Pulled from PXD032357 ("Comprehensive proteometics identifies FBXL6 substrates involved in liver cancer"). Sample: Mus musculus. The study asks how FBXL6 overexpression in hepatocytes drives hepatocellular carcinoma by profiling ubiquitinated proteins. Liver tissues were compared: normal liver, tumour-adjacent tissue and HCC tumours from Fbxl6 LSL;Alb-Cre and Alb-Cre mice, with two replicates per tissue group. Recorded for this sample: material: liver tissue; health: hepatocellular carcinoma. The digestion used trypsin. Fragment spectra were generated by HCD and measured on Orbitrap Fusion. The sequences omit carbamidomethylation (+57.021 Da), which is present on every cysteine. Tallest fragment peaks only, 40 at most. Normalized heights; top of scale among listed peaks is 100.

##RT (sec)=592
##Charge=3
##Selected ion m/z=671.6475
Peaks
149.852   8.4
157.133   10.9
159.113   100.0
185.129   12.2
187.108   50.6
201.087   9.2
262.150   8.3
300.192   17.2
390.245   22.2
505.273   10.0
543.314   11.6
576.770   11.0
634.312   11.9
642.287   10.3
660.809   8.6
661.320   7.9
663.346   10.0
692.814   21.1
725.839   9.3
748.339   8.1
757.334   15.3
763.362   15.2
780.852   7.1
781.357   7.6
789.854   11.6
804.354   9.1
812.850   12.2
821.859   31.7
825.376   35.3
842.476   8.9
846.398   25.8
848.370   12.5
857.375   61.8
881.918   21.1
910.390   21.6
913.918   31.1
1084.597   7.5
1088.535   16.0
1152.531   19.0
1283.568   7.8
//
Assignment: SVIAEETMK(gg)M(ox)EEDKSR
Est. probability: 0.99
Mods: a diglycine remnant of ubiquitin on K9 and oxidation on M10; Molecular formula: C80H137N23O33S2; Calculated mass: 2011.9191 Da; Precursor mass error: +0.8 ppm; Explained intensity: 87%; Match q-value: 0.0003; Source protein: Solute carrier organic anion transporter family member 2A1 (Slco2a1, Q9EPT5); Taxon: Mus musculus; Neutral mass: 2011.921 Da; Residues whose order the peaks leave open: S1-V2, S15-R16
Matched peaks: 262.15: y2, 390.25: y3, 505.27: y4, 634.31: y5, 763.36: y6, 910.39: y7, 1152.53: y8, 576.77: y8++, 1283.57: y9, 642.29: y9++, 692.81: y10++, 757.33: y11++, 821.86: y12++, 857.38: y13++, 913.92: y14++, 187.11: b2, 300.19: b3, 846.40: y7-CH4SO, 1088.54: y8-CH4SO, 660.81: y10-CH4SO++, 789.85: y12-CH4SO++, 812.85: y12-H2O++, 825.38: y13-CH4SO++, 848.37: y13-H2O++, 881.92: y14-CH4SO++, 159.11: a2, 157.13: internal IA-CO, 185.13: internal IA, 201.09: internal AE